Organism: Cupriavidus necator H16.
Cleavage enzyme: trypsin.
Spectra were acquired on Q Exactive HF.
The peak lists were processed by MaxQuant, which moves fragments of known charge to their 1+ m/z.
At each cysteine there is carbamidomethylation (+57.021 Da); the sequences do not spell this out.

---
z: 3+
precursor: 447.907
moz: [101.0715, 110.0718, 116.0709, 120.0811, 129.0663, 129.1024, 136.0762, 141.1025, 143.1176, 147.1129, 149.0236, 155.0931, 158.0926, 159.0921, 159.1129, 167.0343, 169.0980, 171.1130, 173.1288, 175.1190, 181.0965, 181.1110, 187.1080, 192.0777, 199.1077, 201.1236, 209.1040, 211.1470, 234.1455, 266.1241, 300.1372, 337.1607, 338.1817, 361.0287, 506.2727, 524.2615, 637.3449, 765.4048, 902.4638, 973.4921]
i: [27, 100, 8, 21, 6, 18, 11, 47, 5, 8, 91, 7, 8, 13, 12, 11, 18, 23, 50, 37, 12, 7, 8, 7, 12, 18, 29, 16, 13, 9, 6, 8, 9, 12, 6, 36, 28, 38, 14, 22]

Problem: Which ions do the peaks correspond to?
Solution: 175.1190: y1 +R | 338.1817: y2 +Y | 524.2615: y3 +W | 637.3449: y4 +I | 765.4048: y5 +Q | 902.4638: y6 +H | 973.4921: y7 +A | 169.0980: b2 +AP | 158.0926: y1-17 | 141.1025: a2 | 143.1176: int VA-28 | 171.1130: int VA | 173.1288: int TV-28 | 181.0965: int PT-18 | 199.1077: int PT | 201.1236: int TV | 209.1040: int AH | 266.1241: int HQ | 337.1607: int AHQ | 506.2727: int PTVAH | 101.0715: Imm-Q | 110.0718: Imm-H | 136.0762: Imm-Y | 159.0921: Imm-W

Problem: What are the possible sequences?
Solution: APTVAHQIWYR 0.99